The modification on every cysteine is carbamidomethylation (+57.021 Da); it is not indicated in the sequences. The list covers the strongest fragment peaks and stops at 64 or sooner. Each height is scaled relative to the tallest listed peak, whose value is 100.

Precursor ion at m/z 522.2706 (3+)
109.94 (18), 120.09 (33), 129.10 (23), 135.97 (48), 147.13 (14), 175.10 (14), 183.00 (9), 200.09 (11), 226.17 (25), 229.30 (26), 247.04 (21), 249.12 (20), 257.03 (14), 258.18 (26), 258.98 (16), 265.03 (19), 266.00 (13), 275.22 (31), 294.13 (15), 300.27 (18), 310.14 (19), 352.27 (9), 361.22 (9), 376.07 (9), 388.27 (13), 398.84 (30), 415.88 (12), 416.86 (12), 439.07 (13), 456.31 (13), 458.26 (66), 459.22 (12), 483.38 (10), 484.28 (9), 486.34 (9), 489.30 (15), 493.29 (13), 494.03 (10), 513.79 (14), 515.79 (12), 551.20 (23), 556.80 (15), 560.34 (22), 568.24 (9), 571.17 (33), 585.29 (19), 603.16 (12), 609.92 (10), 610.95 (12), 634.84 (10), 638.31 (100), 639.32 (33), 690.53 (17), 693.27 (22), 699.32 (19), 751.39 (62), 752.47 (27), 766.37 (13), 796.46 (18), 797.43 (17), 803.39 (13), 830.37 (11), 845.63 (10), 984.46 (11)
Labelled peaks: 175.10: y1 | 361.22: y3 | 458.26: y4 | 571.17: y5 | 699.32: y6 | 796.46: y7 | 398.84: y7^2 | 456.31: b4 | 585.29: b5 | 638.31: b12^2 | 310.14: b3-NH3 | 568.24: b5-NH3 | 751.39: b7-H2O | 200.09: a2 | 459.22: y4 13C | 752.47: b7-H2O 13C
Call: QVVEEPSPQLPADR - very high, 99%
Elemental formula: C67H109N19O24; Precursor error: +0.4 ppm; Intensity explained: 37%; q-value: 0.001; Protein's organism: Homo sapiens; Neutral mass: 1563.790 Da; Order not fixed by the main ion series: Q1-E4, P6-S7

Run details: The sample was sourced from Homo sapiens. The digest was prepared with trypsin. Fragment spectra were generated by HCD and measured on Orbitrap Eclipse. The fragment scans are low resolution (about ±0.5 m/z).